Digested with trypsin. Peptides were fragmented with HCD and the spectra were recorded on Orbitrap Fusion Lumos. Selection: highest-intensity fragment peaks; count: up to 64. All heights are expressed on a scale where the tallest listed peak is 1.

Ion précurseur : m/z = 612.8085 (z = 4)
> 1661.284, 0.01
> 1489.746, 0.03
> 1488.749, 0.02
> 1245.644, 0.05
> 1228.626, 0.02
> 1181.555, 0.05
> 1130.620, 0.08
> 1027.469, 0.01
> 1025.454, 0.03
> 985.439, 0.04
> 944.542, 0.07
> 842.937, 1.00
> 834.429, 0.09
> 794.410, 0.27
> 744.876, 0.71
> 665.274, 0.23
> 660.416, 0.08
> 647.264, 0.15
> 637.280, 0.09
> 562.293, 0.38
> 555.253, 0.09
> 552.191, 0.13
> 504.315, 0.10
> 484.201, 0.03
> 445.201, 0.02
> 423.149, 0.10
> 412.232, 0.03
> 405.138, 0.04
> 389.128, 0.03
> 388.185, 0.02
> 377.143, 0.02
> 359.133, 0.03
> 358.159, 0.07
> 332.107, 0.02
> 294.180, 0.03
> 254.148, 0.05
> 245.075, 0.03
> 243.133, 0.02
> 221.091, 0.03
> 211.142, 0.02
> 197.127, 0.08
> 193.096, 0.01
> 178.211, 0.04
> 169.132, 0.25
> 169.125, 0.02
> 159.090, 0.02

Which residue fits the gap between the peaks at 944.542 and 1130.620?
The gap equals 186.078 and corresponds to tryptophan (W), which has a residue mass of 186.079.

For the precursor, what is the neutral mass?
The m/z less the proton mass (1.00728), all multiplied by 4, is 2447.205 Da.

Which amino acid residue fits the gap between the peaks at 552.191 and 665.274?
The two peaks differ by 113.083; this matches leucine or isoleucine (L/I), residue mass 113.084.

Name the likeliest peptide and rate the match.
YGSDELVPVGWDWFHRPLFK - very strong, 99%

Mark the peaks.
159.090 W immonium, 169.132 int VP-CO, 193.096 a2, 197.127 int VP, 211.142 int PL, 221.091 b2, 243.133 int EL, 245.075 int DE, 254.148 int PVG, 294.180 y2, 332.107 int SDE, 358.159 int DEL, 359.133 int GWD, 389.128 int GSDE, 405.138 b4-H2O, 423.149 b4, 504.315 y4, 552.191 b5, 555.253 int PVGWD, 562.293 y13+++, 637.280 a6, 647.264 b6-H2O, 660.416 y5, 665.274 b6, 744.876 y11++, 794.410 y12++, 834.429 y13-NH3++, 842.937 y13++, 944.542 y7, 1130.620 y8, 1228.626 y9-NH3, 1245.644 y9, 1488.749 y11, 1489.746 y11 13C

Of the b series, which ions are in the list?
b2, b4, b5 and b6.

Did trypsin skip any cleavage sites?
None were missed.

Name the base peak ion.
The ion y13++ gives the peak at m/z 842.937; it corresponds to the last 13 residues (PVGWDWFHRPLFK), charge 2+.

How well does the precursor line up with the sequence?
The deviation from the calculated m/z of 612.8088 is -0.6 ppm.